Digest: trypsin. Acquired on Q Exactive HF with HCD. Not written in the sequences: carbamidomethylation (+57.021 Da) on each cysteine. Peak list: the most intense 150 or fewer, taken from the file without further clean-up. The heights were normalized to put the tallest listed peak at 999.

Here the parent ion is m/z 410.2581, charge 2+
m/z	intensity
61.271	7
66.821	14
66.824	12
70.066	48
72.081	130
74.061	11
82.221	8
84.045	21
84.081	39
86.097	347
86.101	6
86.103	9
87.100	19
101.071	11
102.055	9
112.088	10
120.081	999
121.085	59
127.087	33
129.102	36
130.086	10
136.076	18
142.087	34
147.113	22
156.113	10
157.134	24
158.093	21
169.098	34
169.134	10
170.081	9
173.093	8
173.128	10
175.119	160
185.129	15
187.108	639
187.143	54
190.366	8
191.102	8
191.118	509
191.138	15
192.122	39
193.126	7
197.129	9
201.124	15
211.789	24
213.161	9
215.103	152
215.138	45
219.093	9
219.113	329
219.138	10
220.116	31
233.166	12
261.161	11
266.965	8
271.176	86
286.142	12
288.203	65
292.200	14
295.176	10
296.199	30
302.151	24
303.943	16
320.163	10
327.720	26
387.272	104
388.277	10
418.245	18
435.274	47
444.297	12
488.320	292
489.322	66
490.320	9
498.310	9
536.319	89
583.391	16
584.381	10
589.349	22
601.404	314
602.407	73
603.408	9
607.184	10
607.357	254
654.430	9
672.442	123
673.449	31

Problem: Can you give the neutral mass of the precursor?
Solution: The neutral mass is 818.502 Da, from (m/z − 1.00728) × 2.

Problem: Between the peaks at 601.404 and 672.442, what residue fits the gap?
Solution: That is a gap of 71.038, so it matches alanine (A) (residue mass 71.037).

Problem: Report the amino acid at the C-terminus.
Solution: Arginine, symbol R.

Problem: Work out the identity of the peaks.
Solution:
175.12 → y1 +R
288.20 → y2 +I
387.27 → y3 +V
488.32 → y4 +T
601.40 → y5 +L
672.44 → y6 +A
219.11 → b2 +FA
158.09 → y1-NH3
271.18 → y2-NH3
583.39 → y5-H2O
584.38 → y5-NH3
292.20 → y5-H2O(2+)
654.43 → y6-H2O
327.72 → y6-H2O(2+)
191.12 → a2
157.13 → internal AL-CO
173.13 → internal TV-CO
185.13 → internal AL
187.14 → internal LT-CO
197.13 → internal LT-H2O
201.12 → internal TV
213.16 → internal VI
215.14 → internal LT
72.08 → imm. V
74.06 → imm. T
86.10 → imm. L/I
112.09 → imm. R-NH3
120.08 → imm. F
87.10 → imm. L/I 13C
121.09 → imm. F 13C
192.12 → a2 13C
193.13 → a2 13C2
220.12 → b2 13C
388.28 → y3 13C
489.32 → y4 13C
602.41 → y5 13C
603.41 → y5 13C2
673.45 → y6 13C

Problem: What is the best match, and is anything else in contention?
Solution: FALTVIR, high
Apparently also in the isolation window: DVATFLR, 2+, precursor 411.23. Ions: b2 215.10, b3 286.14, y3 435.27, y4 536.32, y5 607.36